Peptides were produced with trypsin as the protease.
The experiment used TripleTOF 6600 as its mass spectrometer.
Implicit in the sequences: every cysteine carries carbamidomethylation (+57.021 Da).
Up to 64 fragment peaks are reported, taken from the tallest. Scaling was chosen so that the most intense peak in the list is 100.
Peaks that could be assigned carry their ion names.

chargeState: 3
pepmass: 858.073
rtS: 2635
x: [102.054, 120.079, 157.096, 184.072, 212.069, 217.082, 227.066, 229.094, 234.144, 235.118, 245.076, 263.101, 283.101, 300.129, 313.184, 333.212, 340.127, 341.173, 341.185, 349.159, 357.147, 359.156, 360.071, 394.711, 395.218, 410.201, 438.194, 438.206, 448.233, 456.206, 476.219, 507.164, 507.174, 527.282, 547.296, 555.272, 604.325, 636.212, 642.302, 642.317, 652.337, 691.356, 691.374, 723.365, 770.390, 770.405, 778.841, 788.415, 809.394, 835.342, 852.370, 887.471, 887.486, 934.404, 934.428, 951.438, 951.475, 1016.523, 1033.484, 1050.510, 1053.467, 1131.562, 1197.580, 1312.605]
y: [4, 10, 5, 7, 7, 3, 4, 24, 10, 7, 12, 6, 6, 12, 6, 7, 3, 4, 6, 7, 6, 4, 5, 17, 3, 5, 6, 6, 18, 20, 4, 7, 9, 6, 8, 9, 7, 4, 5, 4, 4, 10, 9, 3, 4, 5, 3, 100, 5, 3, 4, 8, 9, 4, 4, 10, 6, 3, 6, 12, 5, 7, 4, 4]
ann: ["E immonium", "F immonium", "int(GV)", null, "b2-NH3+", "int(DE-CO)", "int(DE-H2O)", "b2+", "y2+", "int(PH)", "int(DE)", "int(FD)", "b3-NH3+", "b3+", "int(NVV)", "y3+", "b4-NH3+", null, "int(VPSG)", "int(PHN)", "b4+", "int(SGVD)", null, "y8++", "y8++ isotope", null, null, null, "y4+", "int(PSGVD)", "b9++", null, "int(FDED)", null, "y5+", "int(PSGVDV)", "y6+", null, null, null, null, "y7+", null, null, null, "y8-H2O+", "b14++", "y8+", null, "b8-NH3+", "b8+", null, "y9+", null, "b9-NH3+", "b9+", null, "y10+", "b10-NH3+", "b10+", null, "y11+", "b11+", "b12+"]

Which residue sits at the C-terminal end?
K, that is, lysine.

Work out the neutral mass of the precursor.
That works out to 2571.197 Da: (m/z − 1.00728) × 3.

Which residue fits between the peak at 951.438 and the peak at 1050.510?
gap=99.072; residue=valine (V); residue mass=99.068

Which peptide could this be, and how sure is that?
NNAGFPHNVVFDEDEVPSGVDVSK (99%)

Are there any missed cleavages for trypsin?
Count: 0.

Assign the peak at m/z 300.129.
The ion observed at m/z 300.129 is b3+. It represents the first 3 residues (NNA), charge 1+.

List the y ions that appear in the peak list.
y2, y3, y4, y5, y6, y7, y8, y9, y10 and y11.